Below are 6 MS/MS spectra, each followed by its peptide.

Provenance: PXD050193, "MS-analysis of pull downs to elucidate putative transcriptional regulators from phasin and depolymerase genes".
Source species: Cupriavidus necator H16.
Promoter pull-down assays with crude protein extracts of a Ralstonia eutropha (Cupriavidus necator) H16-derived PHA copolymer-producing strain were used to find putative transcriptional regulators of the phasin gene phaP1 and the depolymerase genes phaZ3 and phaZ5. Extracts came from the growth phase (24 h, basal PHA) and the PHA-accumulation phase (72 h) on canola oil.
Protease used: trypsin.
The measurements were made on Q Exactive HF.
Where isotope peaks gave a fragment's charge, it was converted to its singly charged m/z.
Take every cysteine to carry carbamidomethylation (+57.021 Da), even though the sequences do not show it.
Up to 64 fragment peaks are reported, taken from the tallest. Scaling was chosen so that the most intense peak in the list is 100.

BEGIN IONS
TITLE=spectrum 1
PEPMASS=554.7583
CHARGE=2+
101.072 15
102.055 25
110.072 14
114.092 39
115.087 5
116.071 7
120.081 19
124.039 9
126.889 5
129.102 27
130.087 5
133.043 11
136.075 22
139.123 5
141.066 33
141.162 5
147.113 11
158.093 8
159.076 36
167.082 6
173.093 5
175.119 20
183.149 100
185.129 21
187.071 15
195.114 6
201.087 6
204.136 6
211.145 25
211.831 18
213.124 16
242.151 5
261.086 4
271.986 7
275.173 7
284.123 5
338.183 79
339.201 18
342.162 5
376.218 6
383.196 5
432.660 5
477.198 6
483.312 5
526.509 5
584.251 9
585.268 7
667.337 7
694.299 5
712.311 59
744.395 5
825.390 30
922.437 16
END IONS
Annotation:
101.072 imm Q
102.055 imm E
136.075 imm Y
158.093 y1-NH3
159.076 a2
175.119 y1
187.071 b2
284.123 b3
338.183 y2
339.201 int(PIQ)
584.251 y4
585.268 int(PIQMD)
694.299 y5-H2O
712.311 y5
825.390 y6
922.437 y7
Peptide matches:
1. GEPIQMDYR 0.99
PTMs: none; Chemical formula: C47H73N13O16S; Precursor mass error: +0.1 ppm; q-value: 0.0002; From protein: ABC transporter substrate-binding protein (ttg2D, Q0K680)

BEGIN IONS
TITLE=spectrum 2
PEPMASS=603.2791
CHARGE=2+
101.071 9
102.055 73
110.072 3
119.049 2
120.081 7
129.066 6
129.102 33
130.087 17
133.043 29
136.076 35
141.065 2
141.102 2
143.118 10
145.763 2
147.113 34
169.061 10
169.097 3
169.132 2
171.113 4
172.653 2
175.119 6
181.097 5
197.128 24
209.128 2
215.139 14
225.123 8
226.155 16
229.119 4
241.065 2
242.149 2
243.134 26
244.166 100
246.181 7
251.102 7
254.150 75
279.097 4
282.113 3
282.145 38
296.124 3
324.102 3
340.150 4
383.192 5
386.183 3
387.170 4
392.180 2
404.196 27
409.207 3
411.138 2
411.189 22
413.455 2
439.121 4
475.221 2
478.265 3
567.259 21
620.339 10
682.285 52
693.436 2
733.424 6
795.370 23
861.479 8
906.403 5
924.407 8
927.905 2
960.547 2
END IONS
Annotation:
101.071 imm Q
102.055 imm E
129.102 y1-H2O
130.087 y1-NH3
133.043 imm C(cam)
136.076 imm Y
141.065 a2
143.118 int(GI-CO)
147.113 y1
169.061 b2
171.113 int(GI)
215.139 int(IE-CO)
225.123 int(IE-H2O)
226.155 y2-H2O
229.119 int(ID)
243.134 int(IE)
244.166 y2
251.102 int(DY-CO)
254.150 a3
279.097 int(DY)
282.145 b3
324.102 int(YC)
383.192 a4
386.183 y3-H2O
387.170 y3-NH3
392.180 int(IDY)
404.196 y3
411.189 b4
567.259 y4
682.285 y5
795.370 y6
906.403 y7-H2O
924.407 y7
Peptide matches:
1. (-17.03)-QGIEIDYCPK 0.99
PTMs: cyclisation to pyroglutamate on the N-terminus; Chemical formula: C53H80N12O18S; Precursor mass error: +0.2 ppm; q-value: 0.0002; From protein: Transcription factor zinc-finger domain-containing protein (H16_B1492, Q0K144)

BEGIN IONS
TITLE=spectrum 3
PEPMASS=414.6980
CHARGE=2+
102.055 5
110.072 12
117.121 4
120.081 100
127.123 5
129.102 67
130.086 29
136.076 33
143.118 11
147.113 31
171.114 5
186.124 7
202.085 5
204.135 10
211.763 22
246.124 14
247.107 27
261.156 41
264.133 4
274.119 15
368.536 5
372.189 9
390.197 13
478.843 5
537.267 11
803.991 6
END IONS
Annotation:
102.055 imm E
120.081 imm F
129.102 y1-H2O
130.086 y1-NH3
136.076 imm Y
147.113 y1
186.124 y2-H2O
204.135 y2
261.156 y3
264.133 a2
274.119 b2-H2O
372.189 y4-H2O
390.197 y4
537.267 y5
Peptide matches:
1. QYFEGGK 0.99
PTMs: none; Chemical formula: C38H53N9O12; Precursor mass error: +0.1 ppm; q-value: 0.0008; From protein: Electron transfer flavoprotein-ubiquinone oxidoreductase (fixC, Q0KC07)

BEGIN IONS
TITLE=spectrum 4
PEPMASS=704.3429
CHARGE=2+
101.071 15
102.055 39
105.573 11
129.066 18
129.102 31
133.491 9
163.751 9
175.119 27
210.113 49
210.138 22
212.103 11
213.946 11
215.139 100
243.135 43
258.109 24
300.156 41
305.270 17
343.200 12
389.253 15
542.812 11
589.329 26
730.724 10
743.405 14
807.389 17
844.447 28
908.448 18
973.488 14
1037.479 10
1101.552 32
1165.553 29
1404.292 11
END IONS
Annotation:
101.071 int(GA-CO)
102.055 imm E
129.066 int(GA)
175.119 y1
215.139 a2
243.135 b2
258.109 int(EGA)
300.156 b3
389.253 y3
589.329 y5
743.405 y7-CH4SO
844.447 y8-CH4SO
908.448 y8
1037.479 y9
1101.552 y11-CH4SO
1165.553 y11
Peptide matches:
1. LEGAETAM(+15.99)AELTR 0.99
PTMs: oxidation on M8; Chemical formula: C57H98N16O23S; Precursor mass error: +0.1 ppm; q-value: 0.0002; From protein: DNA-binding protein (H16_B1261, Q0K1S3)

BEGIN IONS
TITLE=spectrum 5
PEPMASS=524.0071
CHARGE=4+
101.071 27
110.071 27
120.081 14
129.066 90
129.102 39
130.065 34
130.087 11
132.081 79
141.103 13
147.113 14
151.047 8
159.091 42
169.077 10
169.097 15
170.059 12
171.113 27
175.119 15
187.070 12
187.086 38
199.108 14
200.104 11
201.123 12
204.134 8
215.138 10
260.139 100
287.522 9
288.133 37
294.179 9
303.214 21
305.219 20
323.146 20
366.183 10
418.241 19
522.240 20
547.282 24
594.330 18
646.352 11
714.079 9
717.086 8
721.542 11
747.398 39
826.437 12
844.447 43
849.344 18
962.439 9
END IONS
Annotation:
101.071 imm Q
110.071 imm H
129.102 y1-H2O
130.087 y1-NH3
147.113 y1
159.091 imm W
260.139 a2
288.133 b2
303.214 y2
323.146 int(QGH)
418.241 y3
547.282 y4
646.352 y5
747.398 y6
826.437 y7-H2O
844.447 y7
Peptide matches:
1. TWAQGHQPDDLPTVEDRK 0.90
PTMs: none; Chemical formula: C90H137N27O31; Precursor mass error: +0.9 ppm; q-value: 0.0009; From protein: DUF72 domain-containing protein (H16_A0058, Q0KFL1)

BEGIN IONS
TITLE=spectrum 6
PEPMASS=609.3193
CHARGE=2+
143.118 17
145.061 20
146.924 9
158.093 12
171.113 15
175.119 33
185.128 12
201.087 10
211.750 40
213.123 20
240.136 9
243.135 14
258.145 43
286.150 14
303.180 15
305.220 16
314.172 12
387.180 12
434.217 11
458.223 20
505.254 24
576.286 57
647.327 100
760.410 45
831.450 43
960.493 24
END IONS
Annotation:
143.118 int(GL-CO)
145.061 b2
158.093 y1-NH3
171.113 int(GL)
175.119 y1
185.128 int(AL)
201.087 int(EA)
240.136 b3-H2O
243.135 int(LE)
258.145 b3
286.150 y3-NH3
303.180 y3
314.172 int(LEA)
387.180 b4
434.217 y4
458.223 b5
505.254 y5
576.286 y6
647.327 y7
760.410 y8
831.450 y9
960.493 y10
Peptide matches:
1. SGLEALAAAMGAR 0.99
PTMs: none; Chemical formula: C50H88N16O17S; Precursor mass error: +0.5 ppm; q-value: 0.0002